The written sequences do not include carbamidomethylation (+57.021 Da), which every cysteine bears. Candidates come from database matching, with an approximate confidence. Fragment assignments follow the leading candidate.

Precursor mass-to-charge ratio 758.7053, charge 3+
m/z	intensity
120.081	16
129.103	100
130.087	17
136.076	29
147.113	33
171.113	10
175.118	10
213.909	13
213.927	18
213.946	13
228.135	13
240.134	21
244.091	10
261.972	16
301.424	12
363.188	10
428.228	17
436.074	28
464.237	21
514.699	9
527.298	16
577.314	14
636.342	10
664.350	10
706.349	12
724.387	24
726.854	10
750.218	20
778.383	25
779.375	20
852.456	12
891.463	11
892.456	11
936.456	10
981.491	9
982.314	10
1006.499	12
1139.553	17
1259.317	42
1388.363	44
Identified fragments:
120.081  imm F
129.103  y1-H2O+
130.087  y1-NH3+
147.113  y1+
171.113  b2+
363.188  y3+
464.237  y4+
577.314  y5+
664.350  b6+
724.387  y6+
779.375  b7+
852.456  y7+
892.456  b8+
981.491  y8+
1006.499  b9+
1139.553  y10+
Proposed sequence: LGEHNIDINEGTEQFITSEK (moderate)

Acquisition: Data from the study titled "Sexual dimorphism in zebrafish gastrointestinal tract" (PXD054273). Sample from Danio rerio. Conditions of this sample: material: gastrointestinal tract. Peptides were produced with trypsin as the protease. How were the spectra acquired? On Q Exactive HF, using HCD.